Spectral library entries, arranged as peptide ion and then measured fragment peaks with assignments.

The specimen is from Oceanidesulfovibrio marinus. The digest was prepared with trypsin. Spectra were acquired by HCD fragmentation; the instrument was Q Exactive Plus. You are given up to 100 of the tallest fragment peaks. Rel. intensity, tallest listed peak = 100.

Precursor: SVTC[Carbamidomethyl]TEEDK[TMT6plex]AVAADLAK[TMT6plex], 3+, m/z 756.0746
    (110.07,3.5)
    (119.08,9.8)
    (133.04,10.6) [imm(C(cam))]
    (136.08,4.9)
    (159.11,57.5) [a2]
    (171.11,3.9) [int AV]
    (173.15,3.5)
    (175.12,17.9)
    (176.16,3.8)
    (187.11,44.0) [b2]
    (201.12,4.8) [int VT]
    (210.03,4.3)
    (226.12,4.1)
    (227.05,4.1)
    (230.17,44.9) [intact tag]
    (231.10,4.5) [int TE]
    (234.09,8.2) [int TC[Carbamidomethyl]-CO]
    (242.15,4.3) [int AVA]
    (243.13,4.2)
    (244.07,6.0) [int TC[Carbamidomethyl]-H2O]
    (248.18,12.0)
    (254.11,3.8)
    (258.11,6.1) [int AAD]
    (262.08,28.9) [int TC[Carbamidomethyl]]
    (270.14,7.5) [b3-H2O]
    (272.12,5.8)
    (287.17,3.6)
    (288.15,20.1) [b3]
    (301.67,5.0)
    (313.24,5.8)
    (315.26,4.1)
    (338.23,8.5)
    (339.16,4.0)
    (343.25,8.7)
    (345.12,5.2)
    (357.18,4.1) [int VAAD]
    (376.27,76.5) [y1]
    (391.13,3.5) [int C[Carbamidomethyl]TE]
    (400.27,4.3)
    (429.30,5.8) [y2-H2O]
    (430.17,6.3) [b4-H2O]
    (440.21,4.3)
    (444.29,8.8)
    (447.31,92.2) [y2]
    (473.32,3.5)
    (492.17,3.5) [int TC[Carbamidomethyl]TE]
    (521.79,4.2)
    (528.37,3.6) [int K[TMT6plex]AV]
    (531.22,3.5) [b5-H2O]
    (532.25,5.1)
    (538.25,4.5)
    (544.33,6.5) [int DK[TMT6plex]A]
    (547.26,7.3)
    (560.40,58.4) [y3]
    (573.77,8.2)
    (582.77,12.4)
    (602.33,6.3) [int EDK[TMT6plex]]
    (617.29,4.3)
    (621.31,3.6)
    (623.30,4.8)
    (630.36,5.5)
    (631.30,8.7) [b9-H2O²⁺]
    (632.31,7.3)
    (640.30,10.1) [b9²⁺]
    (657.81,4.2)
    (666.82,10.2) [b10-H2O²⁺]
    (672.93,14.5) [y9²⁺]
    (673.37,6.4) [int EDK[TMT6plex]A]
    (675.42,45.8) [y4]
    (675.83,8.2) [b10²⁺]
    (685.40,7.3)
    (716.36,6.0) [b11-H2O²⁺]
    (723.85,11.1)
    (724.41,52.3)
    (728.45,6.8) [y5-H2O]
    (730.45,12.7) [y10²⁺]
    (734.93,3.9)
    (735.44,4.4)
    (746.46,50.6) [y5]
    (746.89,18.8)
    (747.91,4.7)
    (763.45,4.7)
    (772.44,4.9)
    (794.97,14.7) [y11²⁺]
    (802.41,7.1)
    (817.50,100.0) [y6]
    (832.43,6.0)
    (859.49,13.6) [y12²⁺]
    (903.46,7.7)
    (910.01,18.1) [y13²⁺]
    (916.57,19.0) [y7]
    (987.60,9.9) [y8]
    (990.03,12.9) [y14²⁺]
    (1002.53,7.1)
    (1040.55,18.9) [y15²⁺]
    (1164.54,3.8)
    (1167.54,4.6)
    (1168.54,5.7)
    (1353.68,3.9)
    (1354.70,4.3)
Estimated confidence: 99%

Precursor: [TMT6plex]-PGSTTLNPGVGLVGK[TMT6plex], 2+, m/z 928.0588
    (103.11,28.2)
    (103.12,16.8)
    (103.17,26.2)
    (103.17,17.5)
    (103.23,10.8)
    (103.23,7.2)
    (119.39,3.3)
    (173.15,6.4)
    (175.16,5.4)
    (188.16,5.4)
    (225.43,3.6)
    (230.17,95.8) [intact tag]
    (232.01,7.7)
    (232.02,6.9)
    (232.13,9.8)
    (232.15,7.4)
    (232.26,5.9)
    (287.61,3.4)
    (301.67,11.4)
    (372.95,4.0)
    (376.27,30.4) [y1]
    (384.24,8.4) [b2]
    (406.16,6.3)
    (433.30,77.4) [y2]
    (443.28,6.4) [a3]
    (471.28,17.5) [b3]
    (477.20,9.2)
    (523.32,3.9) [int PGVGLV]
    (532.36,34.6) [y3]
    (572.32,14.5) [b4]
    (575.55,3.8)
    (606.33,3.7)
    (645.38,4.2)
    (645.45,8.6) [y4]
    (673.37,28.5) [b5]
    (702.47,48.7) [y5]
    (758.46,7.0) [a6]
    (786.46,37.5) [b6]
    (799.49,3.7)
    (801.54,9.4) [y6]
    (831.77,3.8)
    (858.56,8.5) [y7]
    (872.50,5.7) [a7]
    (895.96,6.0)
    (896.46,7.4)
    (900.50,99.8) [b7]
    (906.04,13.0)
    (918.60,3.8)
    (919.05,30.4) [prec-H2O²⁺]
    (919.55,42.9) [prec-NH3²⁺]
    (955.61,100.0) [y8]
    (997.56,3.9)
    (1053.63,3.6)
    (1054.57,9.1) [b9]
    (1055.56,4.8)
    (1069.65,30.9) [y9]
    (1153.64,21.2) [b10]
    (1182.74,7.6) [y10]
    (1210.66,8.6) [b11]
    (1284.78,4.4)
    (1323.74,10.7) [b12]
    (1375.67,3.9)
    (1384.85,5.3)
    (1422.81,18.2) [b13]
    (1472.86,4.2)
    (1480.83,5.0)
    (1625.94,9.5)
    (1696.97,9.1)
    (1697.98,21.9)
    (1699.99,26.8)
Estimated confidence: 99%

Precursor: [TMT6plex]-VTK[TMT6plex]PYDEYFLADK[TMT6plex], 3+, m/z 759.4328
    (104.05,3.2)
    (110.07,3.1)
    (120.08,3.9) [imm(F)]
    (136.08,4.5) [imm(Y)]
    (149.04,2.7)
    (156.08,2.0)
    (167.06,3.9)
    (169.10,1.1)
    (173.15,1.5)
    (175.12,6.3)
    (176.16,1.8)
    (182.08,1.1)
    (189.85,1.5)
    (189.86,1.1)
    (189.94,1.1)
    (221.08,1.6)
    (225.04,2.2)
    (230.17,19.5) [intact tag]
    (239.09,4.6)
    (240.09,1.8)
    (248.18,4.2)
    (281.05,2.5)
    (282.05,1.6)
    (299.06,18.5)
    (301.06,2.7)
    (301.24,3.1) [a1]
    (305.16,1.1)
    (329.24,4.4) [b1]
    (345.20,1.4)
    (355.07,4.0)
    (357.07,1.4)
    (359.03,8.1)
    (361.02,1.7)
    (369.14,1.1)
    (375.20,1.8)
    (376.27,22.6) [y1]
    (377.20,1.6)
    (380.28,1.7)
    (392.70,1.3)
    (394.27,7.3) [b3²⁺]
    (415.04,3.4)
    (416.04,3.5)
    (417.03,1.5)
    (422.26,4.3)
    (429.09,2.9)
    (430.09,3.4)
    (430.28,1.3) [b2]
    (431.09,1.4)
    (450.25,6.6)
    (464.81,2.7)
    (473.33,2.4)
    (491.30,6.1) [y2]
    (503.11,1.1)
    (504.11,1.3)
    (524.33,2.4) [b5²⁺]
    (562.34,13.0) [y3]
    (565.27,1.3)
    (581.35,2.5)
    (581.85,27.2) [b6²⁺]
    (587.28,11.3)
    (616.31,1.5)
    (632.37,1.5)
    (646.37,10.2) [b7²⁺]
    (675.42,9.1) [y4]
    (687.35,5.2)
    (690.37,1.1)
    (694.39,2.4)
    (701.92,1.7)
    (713.90,4.0)
    (726.89,11.2)
    (727.39,100.0)
    (738.39,1.2)
    (745.08,1.3)
    (750.38,1.1)
    (753.43,2.4) [prec-H2O³⁺]
    (787.44,2.8)
    (787.54,1.8) [b3]
    (800.93,1.0)
    (801.43,9.6) [b9²⁺]
    (822.49,6.2) [y5]
    (855.44,4.2)
    (857.98,5.8) [b10²⁺]
    (893.50,3.7) [b11²⁺]
    (951.01,5.6) [b12²⁺]
    (974.52,2.3) [y12²⁺]
    (985.56,2.4) [y6]
    (986.47,2.2)
    (1003.52,1.4)
    (1004.54,2.3)
    (1024.06,2.1)
    (1051.57,1.1)
    (1059.58,6.0)
    (1060.08,10.4)
    (1068.53,1.4)
    (1114.60,6.5) [y7]
    (1141.57,1.4)
    (1296.65,1.3)
    (1298.65,1.5)
    (1361.74,1.0)
    (1489.73,2.2) [y10]
Estimated confidence: 99%

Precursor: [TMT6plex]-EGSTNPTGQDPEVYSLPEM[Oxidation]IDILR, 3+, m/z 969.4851
    (107.66,4.4)
    (107.72,16.0)
    (107.72,11.2)
    (107.78,6.1)
    (107.78,4.4)
    (110.07,5.2)
    (120.08,6.8)
    (136.08,13.8) [imm(Y)]
    (159.09,5.9)
    (171.11,5.5)
    (175.12,29.1) [y1]
    (199.11,19.1)
    (213.09,6.6)
    (227.10,77.3)
    (230.17,38.2) [intact tag]
    (242.37,5.7)
    (242.38,4.7)
    (244.09,5.3)
    (248.18,18.4)
    (288.20,16.6) [y2]
    (298.18,12.8) [int SLP]
    (301.11,8.4) [int GQD]
    (301.21,9.1)
    (315.26,8.5)
    (326.17,43.3) [int PEV]
    (332.16,6.3)
    (340.19,6.2) [int LPE]
    (342.13,25.7) [int DPE]
    (343.25,23.5)
    (359.21,4.6) [b1]
    (374.14,4.7) [int PEM[Oxidation]]
    (376.28,18.7)
    (384.19,5.3) [int PTGQ]
    (401.29,16.2) [y3]
    (402.22,8.8)
    (413.20,5.2)
    (441.20,7.6) [int DPEV]
    (451.74,4.5)
    (456.34,9.2)
    (473.33,5.4)
    (478.24,5.0)
    (489.23,4.8) [int PEVY]
    (489.36,7.4)
    (490.32,7.6)
    (499.21,25.0) [int PTGQD]
    (501.77,33.7) [y8²⁺]
    (516.32,7.1) [y4]
    (558.26,5.3)
    (558.31,6.0) [y9²⁺]
    (599.78,7.1)
    (600.28,9.0)
    (602.25,5.3) [int PEM[Oxidation]ID]
    (604.31,10.3) [b4]
    (608.78,6.1)
    (616.31,8.1)
    (619.36,10.4)
    (629.40,5.7) [y5]
    (673.33,4.7)
    (674.33,5.0)
    (690.36,4.5) [a5]
    (696.84,5.9)
    (700.35,5.3) [b5-H2O]
    (712.83,7.1)
    (718.36,81.9) [b5]
    (718.43,6.4)
    (720.44,5.1)
    (721.83,9.9)
    (725.31,8.0)
    (771.37,7.3)
    (776.44,6.2) [y6]
    (817.50,4.5)
    (818.50,5.0)
    (905.47,6.4) [y7]
    (916.46,26.0) [b7]
    (938.53,64.0) [y8-CH4SO]
    (947.49,6.9)
    (953.26,9.3)
    (953.51,7.3)
    (960.50,13.2)
    (961.00,17.7)
    (973.48,10.0) [b8]
    (1002.53,100.0) [y8]
    (1051.61,6.5) [y9-CH4SO]
    (1101.54,32.0) [b9]
    (1115.61,10.6) [y9]
    (1119.52,4.4)
    (1120.51,6.3)
    (1138.65,14.8) [y10-CH4SO]
    (1166.59,5.2)
    (1199.55,4.4) [b10-NH3]
    (1202.65,18.8) [y10]
    (1216.56,68.5) [b10]
    (1219.60,13.2)
    (1301.71,14.3) [y11-CH4SO]
    (1318.65,6.1)
    (1365.71,18.0) [y11]
    (1442.66,8.0) [b12]
    (1448.69,4.6)
    (1594.77,10.7)
    (1779.89,7.5)
Estimated confidence: 99%